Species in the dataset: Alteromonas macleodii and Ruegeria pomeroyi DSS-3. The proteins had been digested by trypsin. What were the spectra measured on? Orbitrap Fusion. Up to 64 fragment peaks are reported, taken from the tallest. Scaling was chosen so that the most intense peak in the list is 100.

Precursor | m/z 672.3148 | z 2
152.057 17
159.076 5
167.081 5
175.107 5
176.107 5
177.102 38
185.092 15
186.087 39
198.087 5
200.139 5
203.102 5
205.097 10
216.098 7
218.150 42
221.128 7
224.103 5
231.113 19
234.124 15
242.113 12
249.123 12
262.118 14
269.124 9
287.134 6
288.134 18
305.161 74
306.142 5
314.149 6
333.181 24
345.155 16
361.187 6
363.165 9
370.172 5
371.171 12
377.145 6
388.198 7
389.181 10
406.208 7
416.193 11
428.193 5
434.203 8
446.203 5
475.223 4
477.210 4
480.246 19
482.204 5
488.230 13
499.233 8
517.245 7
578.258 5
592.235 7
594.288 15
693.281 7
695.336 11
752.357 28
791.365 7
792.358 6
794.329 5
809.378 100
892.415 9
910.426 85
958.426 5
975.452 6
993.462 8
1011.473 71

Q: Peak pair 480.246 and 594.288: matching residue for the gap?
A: gap=114.042; residue=asparagine (N); residue mass=114.043

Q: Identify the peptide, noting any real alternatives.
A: AGGFTTGGTNFDAK, 0.99

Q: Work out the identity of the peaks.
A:
159.076  int TG
175.107  int TT-CO
177.102  int GF-CO
185.092  int TT-H2O
186.087  b3
198.087  int TN-H2O
200.139  y2-H2O
203.102  int TT
205.097  int GF
216.098  int TN
218.150  y2
221.128  int FT-CO
231.113  int FT-H2O
234.124  int NF-CO
249.123  int FT
262.118  int NF
288.134  int GFT-H2O
306.142  int GFT
345.155  int TNF-H2O
363.165  int TNF
377.145  int NFD
406.208  a5
416.193  b5-H2O
434.203  b5
480.246  y4
517.245  b6-H2O
594.288  y5
695.336  y6
752.357  y7
791.365  y8-H2O
792.358  y8-NH3
809.378  y8
892.415  y9-H2O
910.426  y9